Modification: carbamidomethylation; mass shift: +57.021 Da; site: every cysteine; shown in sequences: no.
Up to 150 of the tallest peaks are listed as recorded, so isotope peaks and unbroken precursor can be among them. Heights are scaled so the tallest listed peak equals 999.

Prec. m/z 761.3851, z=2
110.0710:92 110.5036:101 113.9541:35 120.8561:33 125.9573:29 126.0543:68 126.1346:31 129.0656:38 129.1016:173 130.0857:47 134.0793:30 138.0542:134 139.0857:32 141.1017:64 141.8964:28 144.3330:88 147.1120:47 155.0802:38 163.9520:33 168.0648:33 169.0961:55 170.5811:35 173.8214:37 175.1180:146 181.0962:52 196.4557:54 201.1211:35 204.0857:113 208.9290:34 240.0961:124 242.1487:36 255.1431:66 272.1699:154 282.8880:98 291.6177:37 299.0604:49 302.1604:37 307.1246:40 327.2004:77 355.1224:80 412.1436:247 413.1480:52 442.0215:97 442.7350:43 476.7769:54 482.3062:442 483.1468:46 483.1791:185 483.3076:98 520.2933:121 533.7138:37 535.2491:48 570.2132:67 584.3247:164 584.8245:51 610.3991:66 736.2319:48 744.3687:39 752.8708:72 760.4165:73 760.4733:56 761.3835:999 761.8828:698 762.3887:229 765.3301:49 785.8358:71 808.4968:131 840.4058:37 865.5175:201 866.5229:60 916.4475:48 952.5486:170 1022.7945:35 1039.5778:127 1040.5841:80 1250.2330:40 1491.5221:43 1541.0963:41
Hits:
1) [Gln->pyro-Glu]-QQDGASSGPTKPLPR | secure, 99%
PTMs: cyclisation to pyroglutamate on the N-terminus
Formula: C64H104N20O23
Calculated monoisotopic mass: 1520.7583 Da
Cleavages seen: 11 of 14
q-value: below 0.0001
Source protein: Sarcosine dehydrogenase, mitochondrial (SARDH, A0A671WXX2)
Location: 48-62
Species: Sparus aurata
Peak labels: 129.0656 = int GA, 155.0802 = int GP, 175.1180 = y1, 240.0961 = b2, 255.1431 = y2-NH3, 272.1699 = y2, 327.2004 = int PTK, 355.1224 = b3, 412.1436 = b4, 413.1480 = b4 iso1, 476.7769 = y9++, 482.3062 = y4, 483.1791 = b5, 483.3076 = y4 iso1, 520.2933 = y10++, 570.2132 = b6, 584.3247 = y12++, 584.8245 = y12++ iso1, 610.3991 = y5, 752.8708 = precursor-NH3++, 761.3835 = precursor++, 761.8828 = precursor++ iso1, 762.3887 = precursor++ iso2, 808.4968 = y7, 865.5175 = y8, 866.5229 = y8 iso1, 952.5486 = y9, 1039.5778 = y10, 1040.5841 = y10 iso1

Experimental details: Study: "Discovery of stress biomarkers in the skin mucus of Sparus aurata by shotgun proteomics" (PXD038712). The sample is from Sparus aurata. Experimental condition: material: skin mucus; treatment: repeated net-handling. Protein digestion was performed with trypsin. Data acquired on Q Exactive.